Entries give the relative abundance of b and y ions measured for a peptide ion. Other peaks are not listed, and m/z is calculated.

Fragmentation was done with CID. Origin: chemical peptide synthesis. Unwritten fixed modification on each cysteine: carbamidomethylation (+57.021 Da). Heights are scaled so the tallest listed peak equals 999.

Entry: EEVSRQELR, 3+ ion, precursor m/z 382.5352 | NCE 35
{144.605, 1} (y2++)
{175.119, 6} (y1)
{209.126, 2} (y3++)
{259.092, 4} (b2)
{273.156, 13} (y4++)
{288.203, 67} (y2)
{301.151, 3} (b5++)
{351.206, 210} (y5++)
{358.161, 1} (b3)
{365.180, 3} (b6++)
{394.722, 999} (y6++)
{417.246, 51} (y3)
{429.701, 1} (b7++)
{444.257, 229} (y7++)
{486.243, 1} (b8++)
{508.778, 4} (y8++)
{545.304, 42} (y4)
{601.294, 3} (b5)
{788.437, 1} (y6)

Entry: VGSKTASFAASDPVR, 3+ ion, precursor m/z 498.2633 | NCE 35
{157.097, 15} (b2)
{175.119, 37} (y1)
{186.124, 28} (y3++)
{237.140, 6} (b5++)
{243.637, 19} (y4++)
{244.129, 66} (b3)
{274.187, 22} (y2)
{287.153, 37} (y5++)
{316.174, 5} (b7++)
{322.672, 211} (y6++)
{358.190, 140} (y7++)
{371.240, 644} (y3)
{372.224, 177} (b4)
{389.708, 103} (b8++)
{425.227, 609} (b9++)
{431.725, 62} (y8++)
{460.745, 674} (b10++)
{473.272, 37} (b5)
{475.241, 43} (y9++)
{486.267, 999} (y4)
{504.261, 26} (b11++)
{544.309, 70} (b6)
{561.283, 26} (y11++)
{561.775, 892} (b12++)
{573.299, 955} (y5)
{610.301, 27} (b13++)
{625.330, 45} (y12++)
{631.341, 94} (b7)
{644.336, 605} (y6)
{659.836, 91} (b14++)
{668.846, 72} (y13++)
{697.357, 137} (y14++)
{715.373, 91} (y7)
{778.409, 244} (b8)
{849.446, 241} (b9)
{862.442, 5} (y8)
{920.484, 32} (b10)
{1007.516, 1} (b11)
{1122.543, 8} (b12)

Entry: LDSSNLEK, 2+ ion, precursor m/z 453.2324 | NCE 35
{147.113, 38} (y1)
{229.118, 491} (b2)
{252.145, 1} (y4++)
{276.155, 53} (y2)
{316.150, 40} (b3)
{339.177, 16} (y6++)
{389.239, 27} (y3)
{396.690, 3} (y7++)
{403.182, 5} (b4)
{503.282, 59} (y4)
{517.225, 8} (b5)
{590.314, 94} (y5)
{630.309, 15} (b6)
{677.346, 999} (y6)
{759.352, 38} (b7)
{792.373, 239} (y7)

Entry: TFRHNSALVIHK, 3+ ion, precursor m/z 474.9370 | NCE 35
{142.589, 1} (y2++)
{147.113, 51} (y1)
{199.132, 29} (y3++)
{203.116, 8} (b3++)
{248.666, 41} (y4++)
{249.123, 51} (b2)
{284.172, 83} (y2)
{305.208, 65} (y5++)
{328.667, 415} (b5++)
{384.242, 88} (y7++)
{397.256, 199} (y3)
{405.224, 64} (b3)
{441.264, 115} (y8++)
{464.243, 999} (b8++)
{496.324, 375} (y4)
{509.793, 23} (y9++)
{513.778, 384} (b9++)
{542.283, 269} (b4)
{570.320, 139} (b10++)
{587.844, 135} (y10++)
{609.408, 532} (y5)
{638.849, 884} (b11++)
{656.326, 65} (b5)
{661.378, 93} (y11++)
{680.445, 334} (y6)
{743.358, 17} (b6)
{767.477, 112} (y7)
{814.395, 92} (b7)
{881.520, 21} (y8)
{927.480, 28} (b8)
{1018.579, 1} (y9)
{1026.548, 35} (b9)
{1139.632, 122} (b10)

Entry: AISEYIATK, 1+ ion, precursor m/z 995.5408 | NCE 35
{319.198, 308} (y3)
{401.203, 139} (b4)
{432.282, 543} (y4)
{564.266, 999} (b5)
{595.345, 752} (y5)
{677.350, 427} (b6)
{724.388, 216} (y6)
{748.388, 332} (b7)
{811.420, 715} (y7)
{849.435, 298} (b8)
{924.504, 31} (y8)